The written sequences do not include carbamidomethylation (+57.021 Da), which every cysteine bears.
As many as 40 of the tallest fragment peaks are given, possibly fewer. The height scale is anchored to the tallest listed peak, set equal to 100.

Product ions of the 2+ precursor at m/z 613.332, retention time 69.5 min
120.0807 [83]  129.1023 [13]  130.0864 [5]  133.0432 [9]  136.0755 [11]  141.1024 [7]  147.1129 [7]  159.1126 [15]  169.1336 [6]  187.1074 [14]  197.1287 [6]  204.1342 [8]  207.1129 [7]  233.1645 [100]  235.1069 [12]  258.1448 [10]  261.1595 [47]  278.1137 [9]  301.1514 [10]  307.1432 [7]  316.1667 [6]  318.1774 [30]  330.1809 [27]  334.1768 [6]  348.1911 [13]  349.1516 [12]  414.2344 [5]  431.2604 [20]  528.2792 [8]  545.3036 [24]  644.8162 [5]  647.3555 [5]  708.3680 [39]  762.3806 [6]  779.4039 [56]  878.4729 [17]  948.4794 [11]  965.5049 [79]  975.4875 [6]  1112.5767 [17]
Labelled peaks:
| m/z | ion |
|---|---|
| 120.0807 | imm. F |
| 129.1023 | y1-H2O |
| 130.0864 | y1-NH3 |
| 136.0755 | imm. Y |
| 147.1129 | y1 |
| 187.1074 | y2-NH3 |
| 204.1342 | y2 |
| 207.1129 | int FS-CO |
| 233.1645 | a2 |
| 235.1069 | int FS |
| 258.1448 | int SVA |
| 261.1595 | b2 |
| 278.1137 | int YN |
| 301.1514 | y3-NH3 |
| 316.1667 | int FSV-H2O |
| 318.1774 | y3 |
| 330.1809 | b3-H2O |
| 334.1768 | int FSV |
| 348.1911 | b3 |
| 349.1516 | int AYN |
| 414.2344 | y4-NH3 |
| 431.2604 | y4 |
| 528.2792 | y5-NH3 |
| 545.3036 | y5 |
| 708.3680 | y6 |
| 762.3806 | y7-NH3 |
| 779.4039 | y7 |
| 878.4729 | y8 |
| 948.4794 | y9-NH3 |
| 965.5049 | y9 |
| 1112.5767 | y10 |
Suggested sequence: IFSVAYNINGK (0.99)
Formula: C57H88N14O16
Calculated mass: 1224.6503 Da
Bond coverage: 10 of 10
Observed mass: 1224.649 Da
Residues the ladder does not order: none

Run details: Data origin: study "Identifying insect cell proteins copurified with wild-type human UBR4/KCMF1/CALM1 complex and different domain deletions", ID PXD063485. Sample from Trichoplusia ni. The sample: strain: High Five cells; material: purified recombinant human UBR4/KCMF1/CALM1 complex with copurified insect proteins; extract: HisTrap affinity and size-exclusion purification. Protease for the digest: trypsin. Mass spectrometer Orbitrap Exploris 480, fragmentation HCD.